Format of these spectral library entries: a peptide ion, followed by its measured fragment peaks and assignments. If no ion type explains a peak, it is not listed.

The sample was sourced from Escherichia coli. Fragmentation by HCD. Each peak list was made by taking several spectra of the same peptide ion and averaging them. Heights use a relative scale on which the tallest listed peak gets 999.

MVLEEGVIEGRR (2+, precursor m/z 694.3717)
102.055 179 imm(E)
104.053 215 imm(M)
112.087 182 imm(R-NH3)
159.076 258 int(EG-CO)
175.119 913 y1
187.071 118 int(EG)
203.121 999 a2
231.116 915 b2
344.200 217 b3
388.242 335 y3
393.732 564 y7 2+
458.254 436 y8 2+
473.243 106 b4
522.775 117 y9 2+
579.318 540 y10 2+
613.346 205 y5-NH3
628.851 164 y11 2+
630.364 132 y5
685.366 235 parent-H2O 2+
769.434 202 y7-NH3
786.458 170 y7
898.476 185 y8-NH3
915.498 106 y8
1027.517 173 y9-NH3
1044.540 111 y9
1140.600 200 y10-NH3
1213.624 119 b11
Reliability: high